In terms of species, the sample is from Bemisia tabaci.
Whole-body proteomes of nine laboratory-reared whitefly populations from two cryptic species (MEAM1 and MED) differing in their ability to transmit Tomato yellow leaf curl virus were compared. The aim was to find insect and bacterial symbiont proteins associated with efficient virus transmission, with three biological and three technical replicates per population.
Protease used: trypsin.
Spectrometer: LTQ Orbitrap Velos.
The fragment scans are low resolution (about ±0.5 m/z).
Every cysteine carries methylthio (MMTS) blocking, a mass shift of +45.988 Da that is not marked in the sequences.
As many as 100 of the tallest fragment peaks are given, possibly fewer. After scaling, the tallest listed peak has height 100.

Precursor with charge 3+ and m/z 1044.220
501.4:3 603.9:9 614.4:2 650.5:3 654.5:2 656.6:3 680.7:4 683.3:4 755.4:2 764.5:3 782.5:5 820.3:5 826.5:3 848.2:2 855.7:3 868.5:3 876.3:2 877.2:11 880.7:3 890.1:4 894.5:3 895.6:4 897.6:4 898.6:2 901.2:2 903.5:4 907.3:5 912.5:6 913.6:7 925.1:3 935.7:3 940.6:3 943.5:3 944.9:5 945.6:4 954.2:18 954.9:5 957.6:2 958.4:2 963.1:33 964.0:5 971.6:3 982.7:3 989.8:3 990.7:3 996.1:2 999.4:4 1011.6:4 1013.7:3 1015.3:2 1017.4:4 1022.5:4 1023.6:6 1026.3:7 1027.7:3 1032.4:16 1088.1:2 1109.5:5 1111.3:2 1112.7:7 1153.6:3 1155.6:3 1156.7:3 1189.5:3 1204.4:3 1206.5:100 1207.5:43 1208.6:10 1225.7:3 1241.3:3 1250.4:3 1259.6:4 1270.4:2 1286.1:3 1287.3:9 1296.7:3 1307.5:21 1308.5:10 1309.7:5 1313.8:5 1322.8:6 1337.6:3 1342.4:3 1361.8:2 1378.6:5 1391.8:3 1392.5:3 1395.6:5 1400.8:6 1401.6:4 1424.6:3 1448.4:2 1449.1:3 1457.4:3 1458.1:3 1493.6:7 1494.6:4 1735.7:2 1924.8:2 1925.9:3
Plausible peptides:
* IKVVSSPDGTQALVIEDATPSDSGLYGVIAK, secure, 99%
Mods: none
Theoretical neutral mass: 3129.6445 Da
Bond coverage: 10 of 30
Protein: Uncharacterized protein (BEMITA_LOCUS10846, A0A9P0AKB1)
Position in protein: 2793-2823
Taxon: Bemisia tabaci
Neutral mass: 3129.638 Da
What each peak is:
y12 2+	603.9
b6	614.4
y8	820.3
b17 2+	877.2
y9	907.3
b18 2+	912.5
b19-H2O 2+	954.2
b19 2+	963.1
y10	1022.5
y11	1109.5
y12-NH3	1189.5
y12	1206.5
y12 iso1	1207.5
b13	1296.7
y13	1307.5
y13 iso1	1308.5
y15	1493.6
y15 iso1	1494.6